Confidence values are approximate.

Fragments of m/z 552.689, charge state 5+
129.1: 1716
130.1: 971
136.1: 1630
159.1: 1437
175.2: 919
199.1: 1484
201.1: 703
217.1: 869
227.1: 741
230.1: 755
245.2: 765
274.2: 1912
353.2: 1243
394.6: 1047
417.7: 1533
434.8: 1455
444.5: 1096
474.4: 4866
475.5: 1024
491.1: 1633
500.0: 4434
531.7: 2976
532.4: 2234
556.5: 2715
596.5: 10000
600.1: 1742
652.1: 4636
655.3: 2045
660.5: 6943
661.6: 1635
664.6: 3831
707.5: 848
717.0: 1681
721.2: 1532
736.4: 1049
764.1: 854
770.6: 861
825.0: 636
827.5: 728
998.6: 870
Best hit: KIRELETQISELQEDLESERASR (confident)
Elemental formula: C114H195N35O44; Monoisotopic mass: 2758.4097 Da; Backbone bonds with an ion: 12 of 22; Protein match: Myosin-9 (Myh9, Q8VDD5); Protein positions: 1105-1127; Protein's organism: Mus musculus; Order not fixed by the main ion series: K1-L5, E6-Q8, S18-S22
What each peak is:
* 175.2 = y1
* 353.2 = y6++
* 417.7 = y7++
* 474.4 = y8++
* 531.7 = y9++
* 596.5 = y10++
* 660.5 = y11++
* 717.0 = y12++
* 825.0 = y14++
* 707.5 = y18+++
* 998.6 = b8
* 500.0 = b8++
* 556.5 = b9++
* 600.1 = b10++
* 721.2 = b12++
* 655.3 = b11-H2O++
* 664.6 = b11++ or y17+++

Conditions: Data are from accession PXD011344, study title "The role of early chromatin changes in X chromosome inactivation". Sample from Mus musculus. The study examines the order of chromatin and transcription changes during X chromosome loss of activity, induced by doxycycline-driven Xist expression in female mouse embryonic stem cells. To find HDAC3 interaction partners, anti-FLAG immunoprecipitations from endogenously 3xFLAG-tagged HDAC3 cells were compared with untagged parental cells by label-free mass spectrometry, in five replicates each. enzyme=trypsin. MS instrument: Orbitrap Fusion | fragmentation: HCD. Fragment masses are of low resolution, good to about 0.5 m/z.